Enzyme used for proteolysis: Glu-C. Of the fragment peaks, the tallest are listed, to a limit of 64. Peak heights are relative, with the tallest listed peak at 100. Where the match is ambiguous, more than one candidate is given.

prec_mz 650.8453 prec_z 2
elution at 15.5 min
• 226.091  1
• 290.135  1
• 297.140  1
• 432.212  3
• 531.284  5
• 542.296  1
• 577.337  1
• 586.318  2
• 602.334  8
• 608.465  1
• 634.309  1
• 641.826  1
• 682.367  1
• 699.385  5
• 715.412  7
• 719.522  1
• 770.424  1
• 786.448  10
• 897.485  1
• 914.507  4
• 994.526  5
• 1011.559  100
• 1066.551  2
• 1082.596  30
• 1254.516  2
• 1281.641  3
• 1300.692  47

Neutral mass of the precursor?
A neutral mass of 1299.676 Da follows from (m/z − 1.00728) × 2.

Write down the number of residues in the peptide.
12 residues in total.

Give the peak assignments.
531.284 y4 | 602.334 y5 +A | 715.412 y6 +L | 786.448 y7 +A | 914.507 y8 +Q | 1011.559 y9 +P | 1082.596 y10 +A | 699.385 b7 | 770.424 b8 +A | 897.485 y8-NH3 | 994.526 y9-NH3

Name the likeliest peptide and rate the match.
AFAPQALAVQRE
Confidence: highly likely

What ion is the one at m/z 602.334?
You are looking at y5 at m/z 602.334, which corresponds to the last 5 residues (AVQRE), charge 1+.

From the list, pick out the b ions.
b7 and b8.

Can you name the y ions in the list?
y4, y5, y6, y7, y8, y9 and y10.

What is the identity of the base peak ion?
That peak, m/z 1011.559, is y9: the last 9 residues (PQALAVQRE), charge 1+.